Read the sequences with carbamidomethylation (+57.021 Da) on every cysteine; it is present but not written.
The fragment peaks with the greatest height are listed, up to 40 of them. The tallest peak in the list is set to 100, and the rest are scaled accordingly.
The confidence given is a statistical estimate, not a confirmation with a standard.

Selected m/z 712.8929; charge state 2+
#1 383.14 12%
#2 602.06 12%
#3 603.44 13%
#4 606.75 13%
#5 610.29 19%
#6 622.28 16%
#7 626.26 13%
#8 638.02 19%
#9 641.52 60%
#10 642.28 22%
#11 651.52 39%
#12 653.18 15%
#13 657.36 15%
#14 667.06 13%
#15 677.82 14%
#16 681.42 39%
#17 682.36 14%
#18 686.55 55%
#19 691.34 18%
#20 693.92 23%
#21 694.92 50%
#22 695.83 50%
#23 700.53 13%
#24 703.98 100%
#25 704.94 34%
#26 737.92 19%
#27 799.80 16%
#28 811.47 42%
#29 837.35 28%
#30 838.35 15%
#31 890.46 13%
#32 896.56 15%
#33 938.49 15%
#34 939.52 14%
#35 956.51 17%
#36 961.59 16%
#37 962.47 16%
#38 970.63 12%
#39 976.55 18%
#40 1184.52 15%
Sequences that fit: {"QLASSTPVFIFSK": "favoured, 70%", "something else": "outside chance, 30%"}
Precursor neutral mass: 1423.771 Da
Explained peaks: 383.14 is b4-NH3; 641.52 is y5; 703.98 is parent-H2O^2; 837.35 is y7; 838.35 is y7 iso1; 938.49 is y8

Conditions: Protein digestion was performed with trypsin. Fragmentation technique: CID. Fragments were measured at unit resolution, so match them within 0.5 m/z.